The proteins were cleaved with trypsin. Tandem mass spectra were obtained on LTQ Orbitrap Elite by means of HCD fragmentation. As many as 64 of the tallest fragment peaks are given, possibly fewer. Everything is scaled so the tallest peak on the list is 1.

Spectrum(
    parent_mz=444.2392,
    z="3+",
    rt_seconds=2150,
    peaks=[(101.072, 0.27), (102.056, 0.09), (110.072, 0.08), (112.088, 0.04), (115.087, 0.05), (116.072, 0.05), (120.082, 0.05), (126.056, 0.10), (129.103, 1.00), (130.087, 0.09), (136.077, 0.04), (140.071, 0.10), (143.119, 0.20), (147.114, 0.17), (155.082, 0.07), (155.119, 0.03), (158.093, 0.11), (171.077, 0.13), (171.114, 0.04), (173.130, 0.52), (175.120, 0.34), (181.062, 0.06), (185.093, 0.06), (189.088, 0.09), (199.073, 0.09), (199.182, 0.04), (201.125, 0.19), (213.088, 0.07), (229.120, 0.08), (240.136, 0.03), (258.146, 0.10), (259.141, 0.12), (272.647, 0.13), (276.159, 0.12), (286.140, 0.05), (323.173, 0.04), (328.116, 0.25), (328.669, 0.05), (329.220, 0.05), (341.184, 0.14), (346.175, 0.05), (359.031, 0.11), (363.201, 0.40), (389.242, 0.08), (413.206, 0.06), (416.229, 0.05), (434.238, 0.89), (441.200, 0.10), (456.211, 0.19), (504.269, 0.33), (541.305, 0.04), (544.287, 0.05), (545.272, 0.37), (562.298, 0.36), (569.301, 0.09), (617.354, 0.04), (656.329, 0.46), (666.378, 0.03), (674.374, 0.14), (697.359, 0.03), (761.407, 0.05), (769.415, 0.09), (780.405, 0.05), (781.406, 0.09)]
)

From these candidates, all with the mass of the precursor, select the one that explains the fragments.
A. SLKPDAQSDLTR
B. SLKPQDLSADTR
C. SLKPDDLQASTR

Answer: C

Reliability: very high
Interpreted peaks: 101.072 imm(Q), 112.088 imm(R-NH3), 158.093 y1-NH3, 171.077 int ST-H2O, 173.130 a2, 175.120 y1, 185.093 int PD-CO, 189.088 int ST, 201.125 b2, 213.088 int PD, 229.120 int DL, 259.141 y2-NH3, 272.647 y5-H2O 2+, 328.116 int PDD, 328.669 b6 2+, 329.220 b3, 341.184 int KPD, 346.175 y3-NH3, 363.201 y3, 416.229 y4-H2O, 434.238 y4, 441.200 int PDDL, 456.211 int KPDD, 541.305 b5, 544.287 y5-H2O, 545.272 y5-NH3, 562.298 y5, 656.329 b6, 769.415 b7